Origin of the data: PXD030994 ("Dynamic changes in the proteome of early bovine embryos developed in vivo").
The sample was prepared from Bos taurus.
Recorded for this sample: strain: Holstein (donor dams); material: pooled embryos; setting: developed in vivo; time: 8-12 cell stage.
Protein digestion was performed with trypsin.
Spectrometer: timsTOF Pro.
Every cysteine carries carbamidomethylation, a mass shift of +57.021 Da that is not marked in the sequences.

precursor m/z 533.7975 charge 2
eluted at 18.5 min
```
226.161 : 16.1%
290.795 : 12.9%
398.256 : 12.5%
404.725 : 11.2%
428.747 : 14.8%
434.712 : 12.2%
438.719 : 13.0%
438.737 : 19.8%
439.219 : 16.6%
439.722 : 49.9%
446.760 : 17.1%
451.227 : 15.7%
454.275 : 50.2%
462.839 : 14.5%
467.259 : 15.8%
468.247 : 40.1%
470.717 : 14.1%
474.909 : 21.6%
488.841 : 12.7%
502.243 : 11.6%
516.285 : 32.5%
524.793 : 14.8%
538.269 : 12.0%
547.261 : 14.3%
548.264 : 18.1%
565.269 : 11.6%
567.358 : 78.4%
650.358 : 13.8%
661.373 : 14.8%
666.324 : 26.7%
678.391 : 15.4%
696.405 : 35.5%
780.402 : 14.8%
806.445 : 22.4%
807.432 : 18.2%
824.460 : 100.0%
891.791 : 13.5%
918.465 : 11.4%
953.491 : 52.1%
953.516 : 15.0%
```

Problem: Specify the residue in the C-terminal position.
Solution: Lysine, i.e. K.

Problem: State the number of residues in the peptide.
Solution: 9 amino acid residues.

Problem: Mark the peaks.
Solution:
454.275: y4
567.358: y5 +L
696.405: y6 +E
824.460: y7 +Q
953.516: y8 +E
678.391: y6-H2O
806.445: y7-H2O
807.432: y7-NH3
468.247: y8-H2O^2+
524.793: prec-H2O^2+

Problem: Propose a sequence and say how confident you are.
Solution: LEQELGHLK
Estimated confidence: 99%

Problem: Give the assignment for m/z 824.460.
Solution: Peak m/z 824.460 -> y7: the last 7 residues (QELGHLK), charge 1+.

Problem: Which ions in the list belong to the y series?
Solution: y4, y5, y6, y7 and y8.